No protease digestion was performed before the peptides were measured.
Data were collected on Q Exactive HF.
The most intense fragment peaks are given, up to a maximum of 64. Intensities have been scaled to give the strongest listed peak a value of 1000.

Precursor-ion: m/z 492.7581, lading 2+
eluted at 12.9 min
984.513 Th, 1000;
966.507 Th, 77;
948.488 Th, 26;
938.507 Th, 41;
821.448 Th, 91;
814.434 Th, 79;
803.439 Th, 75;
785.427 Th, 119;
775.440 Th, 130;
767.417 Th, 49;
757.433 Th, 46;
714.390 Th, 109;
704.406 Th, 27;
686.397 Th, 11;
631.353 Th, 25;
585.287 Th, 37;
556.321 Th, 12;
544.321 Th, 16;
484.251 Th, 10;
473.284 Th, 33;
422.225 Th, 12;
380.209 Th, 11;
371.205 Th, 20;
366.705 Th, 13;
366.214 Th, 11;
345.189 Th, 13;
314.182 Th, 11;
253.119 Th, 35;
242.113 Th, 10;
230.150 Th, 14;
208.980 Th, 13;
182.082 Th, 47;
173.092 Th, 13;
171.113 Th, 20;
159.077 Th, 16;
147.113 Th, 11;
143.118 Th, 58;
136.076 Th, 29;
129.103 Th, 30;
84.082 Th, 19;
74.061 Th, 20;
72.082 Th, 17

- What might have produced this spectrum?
  RSTKTGTAY (99%)

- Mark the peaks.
  74.061 is T immonium, 84.082 is K-NH3 immonium, 136.076 is Y immonium, 182.082 is y1, 253.119 is y2, 345.189 is b3, 366.705 is b7^2, 473.284 is b4, 484.251 is prec-NH3^2, 556.321 is b5-H2O, 631.353 is b6, 714.390 is b7-H2O, 775.440 is a8, 785.427 is b8-H2O, 803.439 is b8, 984.513 is prec

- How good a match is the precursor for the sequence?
  The calculated value is m/z 492.7591, and the resulting error is -2.0 ppm.

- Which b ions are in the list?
  b3, b4, b6, b7 and b8.

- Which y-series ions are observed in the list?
  y1 and y2.

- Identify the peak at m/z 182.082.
  Assignment for m/z 182.082: y1, i.e. the last residue (Y), charge 1+.